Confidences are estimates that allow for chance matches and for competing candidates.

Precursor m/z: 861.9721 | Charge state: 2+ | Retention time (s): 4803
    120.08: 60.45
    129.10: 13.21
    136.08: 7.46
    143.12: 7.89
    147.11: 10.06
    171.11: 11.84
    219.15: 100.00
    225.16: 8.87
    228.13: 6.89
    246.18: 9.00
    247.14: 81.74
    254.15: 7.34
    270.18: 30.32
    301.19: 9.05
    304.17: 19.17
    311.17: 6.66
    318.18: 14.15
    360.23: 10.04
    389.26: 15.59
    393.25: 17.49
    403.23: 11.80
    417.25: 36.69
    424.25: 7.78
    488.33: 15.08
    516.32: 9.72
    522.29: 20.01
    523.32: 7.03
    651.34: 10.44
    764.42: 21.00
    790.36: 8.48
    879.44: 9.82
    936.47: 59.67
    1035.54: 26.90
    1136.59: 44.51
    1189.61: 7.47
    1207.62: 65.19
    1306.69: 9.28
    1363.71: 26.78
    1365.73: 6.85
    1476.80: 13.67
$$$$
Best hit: FVLGVATVGDLEEFVK, 0.99
Calculated mass: 1721.9240 Da; Precursor error: +3.3 ppm; Cleavages seen: 14 of 15; Protein's organism: Verticillium dahliae; Observed mass: 1721.930 Da
Peak labels: a2 (219.15), b2 (247.14), y11 (1207.62), Imm-F (120.08), y8 (936.47), y10 (1136.59), b4 (417.25), int. VLG (270.18), y9 (1035.54), y13 (1363.71), y6 (764.42), y4 (522.29), y3 (393.25), a4 (389.26), y14 (1476.80), y1-H2O (129.10), int. LG (171.11), y5 (651.34), y1 (147.11), b3 (360.23), y7 (879.44), b5 (516.32), y12 (1306.69), y2 (246.18), int. LG-CO (143.12), y11-H2O (1189.61), int. GVA (228.13)

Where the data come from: Origin (species): Verticillium dahliae JR2. Sample details: strain: JR2; material: mycelium; medium: simulated xylem medium (liquid); time: 2 days. The sample was digested using trypsin. Acquisition: HCD on Q Exactive HF.